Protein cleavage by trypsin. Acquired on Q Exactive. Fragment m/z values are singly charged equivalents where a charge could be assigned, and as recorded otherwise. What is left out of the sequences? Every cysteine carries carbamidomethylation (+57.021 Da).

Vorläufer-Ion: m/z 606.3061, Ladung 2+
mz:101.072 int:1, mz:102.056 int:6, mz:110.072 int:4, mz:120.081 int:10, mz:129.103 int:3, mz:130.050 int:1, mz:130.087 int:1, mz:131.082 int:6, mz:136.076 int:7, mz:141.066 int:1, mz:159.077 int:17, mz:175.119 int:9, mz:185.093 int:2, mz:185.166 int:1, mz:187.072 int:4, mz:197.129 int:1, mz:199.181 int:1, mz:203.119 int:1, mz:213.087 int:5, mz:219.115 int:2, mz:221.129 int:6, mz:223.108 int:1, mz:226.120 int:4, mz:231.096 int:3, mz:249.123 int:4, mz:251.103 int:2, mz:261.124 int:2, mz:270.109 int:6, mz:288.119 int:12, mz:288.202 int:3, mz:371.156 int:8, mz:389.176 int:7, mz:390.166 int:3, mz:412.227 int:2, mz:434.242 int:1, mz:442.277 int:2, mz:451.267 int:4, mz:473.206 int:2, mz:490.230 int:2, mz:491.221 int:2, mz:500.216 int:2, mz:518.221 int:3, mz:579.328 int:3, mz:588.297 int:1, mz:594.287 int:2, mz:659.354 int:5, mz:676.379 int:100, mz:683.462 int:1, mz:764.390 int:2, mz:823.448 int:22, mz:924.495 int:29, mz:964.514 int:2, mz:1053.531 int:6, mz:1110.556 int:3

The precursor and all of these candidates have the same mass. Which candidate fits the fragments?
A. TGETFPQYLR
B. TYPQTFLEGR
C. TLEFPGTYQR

A, namely TGETFPQYLR.

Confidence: 0.99
Peak assignments: 676.379: y5 | 924.495: y7 | 823.448: y6 | 159.077: b2 | 288.119: b3 | 120.081: Imm-F | 175.119: y1 | 371.156: b4-H2O | 136.076: Imm-Y | 270.109: b3-H2O | 102.056: Imm-E | 221.129: internal TF-CO | 131.082: a2 | 1053.531: y8 | 213.087: internal ET-H2O | 659.354: y5-NH3 | 187.072: internal GE | 249.123: internal TF | 226.120: internal PQ | 451.267: y3 | 1110.556: y9 | 579.328: y4 | 518.221: b5-H2O | 288.202: y2 | 231.096: internal ET | 412.227: y6 2+ | 101.072: Imm-Q | 141.066: b2-H2O | 434.242: y3-NH3